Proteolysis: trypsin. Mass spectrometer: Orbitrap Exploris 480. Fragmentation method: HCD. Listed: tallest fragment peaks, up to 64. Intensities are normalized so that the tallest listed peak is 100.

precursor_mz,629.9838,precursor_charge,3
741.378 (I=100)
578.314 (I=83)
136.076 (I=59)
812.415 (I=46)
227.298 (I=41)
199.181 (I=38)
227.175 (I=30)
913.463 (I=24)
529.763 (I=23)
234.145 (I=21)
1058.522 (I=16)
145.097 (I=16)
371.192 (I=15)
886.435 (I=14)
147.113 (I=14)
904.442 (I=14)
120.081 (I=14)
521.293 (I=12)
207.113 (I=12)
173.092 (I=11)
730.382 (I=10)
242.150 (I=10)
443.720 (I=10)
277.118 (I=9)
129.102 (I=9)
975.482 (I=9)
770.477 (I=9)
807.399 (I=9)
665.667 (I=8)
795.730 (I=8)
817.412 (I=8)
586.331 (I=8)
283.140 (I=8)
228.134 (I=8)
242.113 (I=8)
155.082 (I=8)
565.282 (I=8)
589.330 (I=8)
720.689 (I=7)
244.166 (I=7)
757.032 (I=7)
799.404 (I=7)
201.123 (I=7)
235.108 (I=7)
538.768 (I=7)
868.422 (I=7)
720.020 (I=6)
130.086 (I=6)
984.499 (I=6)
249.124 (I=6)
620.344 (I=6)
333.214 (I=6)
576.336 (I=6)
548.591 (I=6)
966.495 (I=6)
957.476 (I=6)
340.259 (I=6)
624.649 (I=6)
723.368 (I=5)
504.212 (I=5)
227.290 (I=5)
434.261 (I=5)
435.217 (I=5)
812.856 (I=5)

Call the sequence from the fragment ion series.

From precursor m/z 629.9838 and charge 3+, the neutral mass comes to 1886.930 Da.

y series from the C-terminal end, starting value H2O + H+ (19.018):
y1 147.113: +128.095 = K
y2 234.145: +87.032 = S
y3 333.214: +99.069 = V
y4 434.261: +101.047 = T
y5 521.293: +87.032 = S
y6 578.314: +57.021 = G
y7 741.378: +163.064 = Y
y8 812.415: +71.037 = A
y9 913.463: +101.048 = T
y10 984.499: +71.036 = A
End of the y ladder to MH+: 903.44 = a stretch that the mass alone does not identify

b series, reading in from the N-terminus, initial value a proton (1.007):
b2 227.175: +226.168 = a gap consistent with L/I + L/I
b3 340.259: +113.084 = L/I
b? 730.382: +390.123 = a stretch that the mass alone does not identify
b? 817.412: +87.030 = S
b? 904.442: +87.030 = S
b? 975.482: +71.040 = A

Result: [226.168 Da]L[390.123 Da]SSATAYGSTVSK, incomplete where a mass is shown. L is written for L/I.

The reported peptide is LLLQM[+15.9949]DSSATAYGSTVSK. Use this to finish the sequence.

226.168 = LL (calculated 226.168)
390.123 = QM[+15.9949]D (calculated 390.121)
Whole peptide: calculated 1886.930 Da, measured 1886.930.

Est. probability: 99%
Peak identities:
| m/z | ion |
|---|---|
| 741.378 | y7 |
| 578.314 | y6 |
| 136.076 | immonium Y |
| 812.415 | y8 |
| 199.181 | a2 |
| 227.175 | b2 |
| 913.463 | y9 |
| 234.145 | y2 |
| 1058.522 | b10-H2O |
| 145.097 | int AT-CO |
| 371.192 | y7²⁺ |
| 886.435 | b8-H2O |
| 147.113 | y1 |
| 904.442 | b8 |
| 521.293 | y5 |
| 207.113 | int AY-CO |
| 173.092 | int AT |
| 730.382 | b6 |
| 242.150 | int LQ |
| 129.102 | y1-H2O |
| 975.482 | b9 |
| 817.412 | b7 |
| 155.082 | int AT-H2O |
| 799.404 | b7-H2O |
| 201.123 | int TV |
| 235.108 | int AY |
| 130.086 | y1-NH3 |
| 984.499 | y10 |
| 333.214 | y3 |
| 966.495 | y10-H2O |
| 957.476 | b9-H2O |
| 340.259 | b3 |
| 723.368 | y7-H2O |
| 504.212 | int LQM[+15.9949]D |
| 434.261 | y4 |